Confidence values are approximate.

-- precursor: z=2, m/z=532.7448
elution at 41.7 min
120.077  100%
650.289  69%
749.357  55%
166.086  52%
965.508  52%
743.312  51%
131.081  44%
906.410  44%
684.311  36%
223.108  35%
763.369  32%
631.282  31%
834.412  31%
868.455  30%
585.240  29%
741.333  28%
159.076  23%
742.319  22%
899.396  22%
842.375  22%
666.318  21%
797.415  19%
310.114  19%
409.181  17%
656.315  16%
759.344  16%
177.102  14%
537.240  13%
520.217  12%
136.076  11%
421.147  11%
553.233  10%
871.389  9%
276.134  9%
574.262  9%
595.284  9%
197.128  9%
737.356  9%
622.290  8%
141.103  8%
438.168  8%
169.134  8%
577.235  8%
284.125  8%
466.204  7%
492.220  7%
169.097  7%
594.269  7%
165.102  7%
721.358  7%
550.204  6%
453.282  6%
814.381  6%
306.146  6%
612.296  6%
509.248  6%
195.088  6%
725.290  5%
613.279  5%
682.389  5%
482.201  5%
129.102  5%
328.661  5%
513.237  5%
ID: SAFQGHDVGF (0.99)
Modified residues: none; Monoisotopic mass: 1063.4723 Da; Precursor mass error: +2.6 ppm; Explained intensity: 37%; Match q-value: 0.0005; Species: Homo sapiens; Precursor neutral mass: 1063.475 Da
Assigned peaks: a(2) 131.081, b(2) 159.076, y(1) 166.086, y(2) 223.108, b(3) 306.146, GHD internal 310.114, GHDV internal 409.181, y(5) 574.262, y(6)-H2O 613.279, y(6) 631.282, y(7)-H2O 741.333, y(7)-NH3 742.319, b(7) 743.312, y(7) 759.344, a(8) 814.381, b(8) 842.375, b(9) 899.396, y(8) 906.410

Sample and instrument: Material from Homo sapiens was analysed. Cryomilled cell lysis, HLA-I immunoaffinity purification with W6/32, acid elution, RP-HPLC fractionation pooled into 9 pools, iRT peptides spiked; DDA LC-MS/MS on Q Exactive Plus. Conditions of this sample: strain: C1R.B*35:01; material: B-lymphoblastoid cells; genotype: transfected with HLA-B*35:01; treatment: uninfected; extract: HLA class I peptides immunopurified with W6/32 antibody; fraction: pool 7. The samples were not digested with a protease.